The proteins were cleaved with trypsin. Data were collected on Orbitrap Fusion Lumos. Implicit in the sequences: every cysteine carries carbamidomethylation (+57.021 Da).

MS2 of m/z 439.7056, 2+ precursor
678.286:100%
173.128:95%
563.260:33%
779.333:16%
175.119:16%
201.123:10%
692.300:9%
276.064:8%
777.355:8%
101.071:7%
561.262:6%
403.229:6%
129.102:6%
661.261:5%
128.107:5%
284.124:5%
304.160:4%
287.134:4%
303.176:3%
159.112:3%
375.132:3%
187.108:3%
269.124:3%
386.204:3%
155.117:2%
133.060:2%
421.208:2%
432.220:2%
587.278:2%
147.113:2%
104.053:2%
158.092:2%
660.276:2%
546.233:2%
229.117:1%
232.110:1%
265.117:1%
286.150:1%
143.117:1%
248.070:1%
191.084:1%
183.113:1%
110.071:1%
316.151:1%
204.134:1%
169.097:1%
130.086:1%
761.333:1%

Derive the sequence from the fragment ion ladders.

In neutral form, the 2+ precursor at m/z 439.7056 has a mass of 877.397 Da.

y series | from C-terminus | start H2O + H+ (19.018):
y1 175.119: +156.101 = R
y2 304.160: +129.041 = E
y3 403.229: +99.069 = V
y4 563.260: +160.031 = C(+57.02)
y5 678.286: +115.026 = D
y6 777.355: +99.069 = V
Delta (MH+ - last y): 101.05 = T

b-ion ladder, read starting at the N-terminus, from a single proton (1.007):
b2 201.123: +200.116 = maybe L/I + S, or T + V; order not shown
b3 316.151: +115.028 = D

The spectrum is assigned to TVDCVER, calculated mass 877.396 Da.

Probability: 99%
Annotation:
158.092,y1-NH3
173.128,a2
175.119,y1
183.113,b2-H2O
201.123,b2
229.117,int VE
248.070,int DC-CO
276.064,int DC
286.150,y2-H2O
287.134,y2-NH3
304.160,y2
316.151,b3
375.132,int VDC
386.204,y3-NH3
403.229,y3
546.233,y4-NH3
563.260,y4
660.276,y5-H2O
661.261,y5-NH3
678.286,y5
777.355,y6